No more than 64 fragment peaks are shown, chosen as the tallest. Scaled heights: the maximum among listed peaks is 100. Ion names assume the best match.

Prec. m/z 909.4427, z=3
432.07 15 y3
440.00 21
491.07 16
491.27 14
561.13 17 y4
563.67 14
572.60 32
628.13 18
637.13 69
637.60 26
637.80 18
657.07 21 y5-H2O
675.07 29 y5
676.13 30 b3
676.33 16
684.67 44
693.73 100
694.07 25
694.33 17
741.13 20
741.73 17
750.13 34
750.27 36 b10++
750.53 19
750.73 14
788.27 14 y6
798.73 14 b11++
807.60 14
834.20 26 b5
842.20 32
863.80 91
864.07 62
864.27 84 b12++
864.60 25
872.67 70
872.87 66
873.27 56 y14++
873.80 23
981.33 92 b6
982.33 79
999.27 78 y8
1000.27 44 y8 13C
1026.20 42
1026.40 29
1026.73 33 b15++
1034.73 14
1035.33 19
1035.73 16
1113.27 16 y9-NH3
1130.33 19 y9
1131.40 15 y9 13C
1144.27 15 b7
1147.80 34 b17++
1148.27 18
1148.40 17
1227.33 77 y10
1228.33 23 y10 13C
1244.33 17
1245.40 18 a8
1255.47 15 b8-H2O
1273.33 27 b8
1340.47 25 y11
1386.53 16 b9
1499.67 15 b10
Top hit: (+304.21)-DQQSAFYEILN(-17.03)MPNLNEEQR [uncertain, 55%]; (+304.21)-DQQSAFYEILNMPN(-17.03)LNEEQR [outside chance, 20%]; other [outside chance, 25%]
Positional isomers that this scan does not fully resolve.

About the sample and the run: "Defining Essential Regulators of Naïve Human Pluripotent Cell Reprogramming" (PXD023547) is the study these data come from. Source organism: Homo sapiens. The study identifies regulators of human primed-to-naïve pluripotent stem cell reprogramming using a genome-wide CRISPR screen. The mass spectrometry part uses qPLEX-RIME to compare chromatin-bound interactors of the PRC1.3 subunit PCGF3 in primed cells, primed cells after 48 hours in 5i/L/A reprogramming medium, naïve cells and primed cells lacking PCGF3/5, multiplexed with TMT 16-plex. Peptides were generated by digestion with trypsin. Peptides were fragmented with CID and the spectra were recorded on Orbitrap Fusion Lumos. Fragments were measured at unit resolution, so match them within 0.5 m/z.